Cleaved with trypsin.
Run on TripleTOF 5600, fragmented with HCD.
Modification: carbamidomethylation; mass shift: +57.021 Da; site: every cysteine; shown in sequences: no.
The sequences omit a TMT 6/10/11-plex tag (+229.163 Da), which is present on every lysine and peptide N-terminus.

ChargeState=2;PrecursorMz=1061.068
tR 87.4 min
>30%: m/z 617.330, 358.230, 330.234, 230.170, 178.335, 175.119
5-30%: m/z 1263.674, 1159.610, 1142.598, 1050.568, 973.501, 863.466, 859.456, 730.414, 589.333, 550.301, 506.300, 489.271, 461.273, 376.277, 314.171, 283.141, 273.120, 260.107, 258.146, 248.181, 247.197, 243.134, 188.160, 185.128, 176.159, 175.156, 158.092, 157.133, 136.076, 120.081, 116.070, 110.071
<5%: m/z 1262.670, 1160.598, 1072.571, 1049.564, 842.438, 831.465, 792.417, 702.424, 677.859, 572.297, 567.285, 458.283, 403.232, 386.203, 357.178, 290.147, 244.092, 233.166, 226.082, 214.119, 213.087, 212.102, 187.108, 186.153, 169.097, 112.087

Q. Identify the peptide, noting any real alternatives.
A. QMQLENVSVALEFLDR
Confidence: 0.99

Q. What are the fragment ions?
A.
175.119 → y1+
290.147 → y2+
403.232 → y3+
550.301 → y4+
863.466 → y7+
1049.564 → y9+
1262.670 → y11+
358.230 → b1+
489.271 → b2+
617.330 → b3+
730.414 → b4+
859.456 → b5+
973.501 → b6+
1072.571 → b7+
1159.610 → b8+
158.092 → y1-NH3+
273.120 → y2-NH3+
386.203 → y3-NH3+
842.438 → b5-NH3+
330.234 → a1+
461.273 → a2+
589.333 → a3+
702.424 → a4+
831.465 → a5+
157.133 → internal-AL-CO
169.097 → internal-VS-H2O
185.128 → internal-AL
187.108 → internal-VS
214.119 → internal-NV
226.082 → internal-EN-H2O
243.134 → internal-LE
244.092 → internal-EN
258.146 → internal-SVA
260.107 → internal-MQ
314.171 → internal-ALE
357.178 → internal-LEN
112.087 → imm R-NH3
120.081 → imm F
230.170 → cleaved tag
1263.674 → y11+ isotope

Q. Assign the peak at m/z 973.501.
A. m/z 973.501 corresponds to b6+, i.e. the first 6 residues (QMQLEN), charge 1+.

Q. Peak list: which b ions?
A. b1, b2, b3, b4, b5, b6, b7 and b8.

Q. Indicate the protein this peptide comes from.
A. Filamin-A (FLNA, P21333), residues 101 to 116; the same sequence is also encoded elsewhere (other genes: 1).

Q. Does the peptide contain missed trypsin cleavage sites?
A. No missed sites.